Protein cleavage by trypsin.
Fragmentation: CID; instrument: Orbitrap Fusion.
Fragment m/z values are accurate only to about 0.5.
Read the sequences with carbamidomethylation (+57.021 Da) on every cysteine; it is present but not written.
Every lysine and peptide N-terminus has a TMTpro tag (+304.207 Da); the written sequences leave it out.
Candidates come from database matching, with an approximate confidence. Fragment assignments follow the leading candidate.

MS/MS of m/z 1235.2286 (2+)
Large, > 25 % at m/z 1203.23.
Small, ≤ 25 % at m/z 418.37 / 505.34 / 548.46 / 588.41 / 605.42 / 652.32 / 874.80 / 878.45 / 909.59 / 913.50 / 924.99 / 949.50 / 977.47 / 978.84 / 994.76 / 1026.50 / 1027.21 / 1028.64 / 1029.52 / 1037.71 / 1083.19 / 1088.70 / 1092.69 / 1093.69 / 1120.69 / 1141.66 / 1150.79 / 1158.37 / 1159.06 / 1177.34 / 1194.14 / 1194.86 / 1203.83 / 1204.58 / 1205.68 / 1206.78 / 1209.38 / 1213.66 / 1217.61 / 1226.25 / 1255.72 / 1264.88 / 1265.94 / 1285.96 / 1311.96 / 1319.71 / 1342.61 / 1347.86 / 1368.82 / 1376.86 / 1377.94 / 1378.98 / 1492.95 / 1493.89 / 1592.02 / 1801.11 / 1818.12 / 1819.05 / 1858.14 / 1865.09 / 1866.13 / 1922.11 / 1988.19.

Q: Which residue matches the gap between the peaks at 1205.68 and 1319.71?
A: Spacing 114.03 -> asparagine (N), residue mass 114.04.

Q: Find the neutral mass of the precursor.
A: M = (m/z − 1.00728) × 2 = 2468.443 Da.

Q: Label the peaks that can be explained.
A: y2 at 548.46 | y3 at 605.42 | y4 at 1037.71 | y5 at 1150.79 | y6 at 1264.88 | y7 at 1377.94 | y8 at 1492.95 | y11 at 1818.12 | y13++ at 1026.50 | b2 at 505.34 | b3 at 652.32 | b5 at 878.45 | b7 at 1092.69 | b8 at 1205.68 | b9 at 1319.71 | b11 at 1865.09 | b12 at 1922.11 | y3-NH3 at 588.41 | y11-NH3 at 1801.11 | b7 13C at 1093.69 | b8 13C at 1206.78 | y6 13C at 1265.94 | y7 13C at 1378.98 | y8 13C at 1493.89 | y11 13C at 1819.05 | b11 13C at 1866.13

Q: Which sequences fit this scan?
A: ISM(ox)PEVDLNLKGPK
Estimated confidence: almost certain
Next best: none

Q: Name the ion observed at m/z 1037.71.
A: The peak at m/z 1037.71 is assigned to y4, which represents the last 4 residues (KGPK), charge 1+.

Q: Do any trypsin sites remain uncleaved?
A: The peptide has 1, after K11.

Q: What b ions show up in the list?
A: b2, b3, b5, b7, b8, b9, b11 and b12.